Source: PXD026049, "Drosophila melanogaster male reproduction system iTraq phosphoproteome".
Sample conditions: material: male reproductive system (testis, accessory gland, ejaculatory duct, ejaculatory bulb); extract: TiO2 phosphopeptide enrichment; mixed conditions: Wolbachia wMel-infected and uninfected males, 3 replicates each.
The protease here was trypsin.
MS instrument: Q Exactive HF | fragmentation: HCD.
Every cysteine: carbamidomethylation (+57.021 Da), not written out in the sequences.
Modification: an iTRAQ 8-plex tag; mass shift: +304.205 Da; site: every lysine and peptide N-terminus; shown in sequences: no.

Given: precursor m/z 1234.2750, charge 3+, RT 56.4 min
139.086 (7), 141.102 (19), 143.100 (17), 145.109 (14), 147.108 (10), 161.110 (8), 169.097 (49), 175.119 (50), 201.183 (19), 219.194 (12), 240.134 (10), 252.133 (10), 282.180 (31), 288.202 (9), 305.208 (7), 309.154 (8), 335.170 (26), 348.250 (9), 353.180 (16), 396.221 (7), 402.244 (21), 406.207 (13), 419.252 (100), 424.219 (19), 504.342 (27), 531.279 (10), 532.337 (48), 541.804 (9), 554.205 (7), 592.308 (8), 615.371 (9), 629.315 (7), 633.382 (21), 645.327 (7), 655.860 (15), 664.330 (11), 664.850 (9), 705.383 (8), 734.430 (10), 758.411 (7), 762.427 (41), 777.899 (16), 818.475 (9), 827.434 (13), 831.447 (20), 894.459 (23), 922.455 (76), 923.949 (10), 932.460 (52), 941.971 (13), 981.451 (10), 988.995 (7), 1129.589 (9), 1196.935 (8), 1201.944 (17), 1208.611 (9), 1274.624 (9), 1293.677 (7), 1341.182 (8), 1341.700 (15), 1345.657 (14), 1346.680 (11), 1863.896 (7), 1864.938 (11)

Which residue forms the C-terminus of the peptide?
It is arginine (R).

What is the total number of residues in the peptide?
30 amino acid residues.

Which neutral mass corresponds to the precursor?
With 1.00728 as the proton mass, (m/z − 1.00728) × 3 = 3699.803 Da.

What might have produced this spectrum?
NITECPPGTAPALLPPDEDVEVRS[Phospho]LNENIR (99%)

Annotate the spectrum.
b1: 419.252
b5: 922.455
y16-H3PO4²⁺: 932.460
y1: 175.119
AP internal: 169.097
b2: 532.337
b4: 762.427
PAL internal: 282.180
a2: 504.342
a5: 894.459
b3: 633.382
y3: 402.244
PPGTA internal: 424.219
AP-CO internal: 141.102
y13-H3PO4²⁺: 777.899
PPGT internal: 353.180
y11-H3PO4²⁺: 655.860
b10: 1345.657
y7-H3PO4: 827.434
PPG internal: 252.133
y4: 531.279
a4: 734.430
APA internal: 240.134
y16²⁺: 981.451
y2: 288.202
b3-H2O: 615.371
b9: 1274.624
y20-H3PO4²⁺: 1129.589
y9-H3PO4²⁺: 541.804
y25-H3PO4²⁺: 1341.182
y6: 758.411
y5: 645.327
PPDED internal: 554.205
y17-H3PO4²⁺: 988.995
y16-H3PO4: 1863.896
intact tag: 305.208

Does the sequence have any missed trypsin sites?
Missed after R23; count 1.

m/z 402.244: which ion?
m/z 402.244, ion y3, the last 3 residues (NIR), charge 1+.

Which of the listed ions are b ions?
b1, b2, b3, b4, b5, b9 and b10.